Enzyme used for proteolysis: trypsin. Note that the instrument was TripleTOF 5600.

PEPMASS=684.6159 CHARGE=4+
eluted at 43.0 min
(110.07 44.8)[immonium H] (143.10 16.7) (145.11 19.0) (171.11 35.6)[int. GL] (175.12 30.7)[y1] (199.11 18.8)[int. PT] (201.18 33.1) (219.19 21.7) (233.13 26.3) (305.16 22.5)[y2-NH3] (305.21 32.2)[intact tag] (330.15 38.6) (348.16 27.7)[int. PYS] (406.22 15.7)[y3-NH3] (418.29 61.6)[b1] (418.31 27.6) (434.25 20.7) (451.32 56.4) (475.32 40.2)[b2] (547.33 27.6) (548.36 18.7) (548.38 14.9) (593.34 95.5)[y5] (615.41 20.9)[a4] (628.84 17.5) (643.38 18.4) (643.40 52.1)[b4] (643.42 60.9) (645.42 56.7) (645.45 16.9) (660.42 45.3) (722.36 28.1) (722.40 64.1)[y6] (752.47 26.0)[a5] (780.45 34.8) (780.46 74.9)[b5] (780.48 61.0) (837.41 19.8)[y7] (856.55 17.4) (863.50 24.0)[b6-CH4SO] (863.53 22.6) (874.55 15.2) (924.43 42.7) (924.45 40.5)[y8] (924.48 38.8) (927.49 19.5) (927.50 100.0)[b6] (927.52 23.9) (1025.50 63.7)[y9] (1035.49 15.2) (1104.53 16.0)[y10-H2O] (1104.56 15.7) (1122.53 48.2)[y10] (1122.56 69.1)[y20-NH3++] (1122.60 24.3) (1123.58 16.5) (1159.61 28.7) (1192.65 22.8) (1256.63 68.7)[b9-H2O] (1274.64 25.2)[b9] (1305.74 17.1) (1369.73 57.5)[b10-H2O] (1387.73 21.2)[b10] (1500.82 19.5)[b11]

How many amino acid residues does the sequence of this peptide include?
The peptide has 22 residues.

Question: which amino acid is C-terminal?
R = arginine.

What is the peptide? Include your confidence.
(itraq8)-IGPAHM(ox)PYSLLLPTSDEGLTFR [99%]

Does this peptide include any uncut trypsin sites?
None present.

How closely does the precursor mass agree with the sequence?
m/z calculated: 684.6149. Resulting error: +1.4 ppm.

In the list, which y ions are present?
y1, y5, y6, y7, y8, y9 and y10.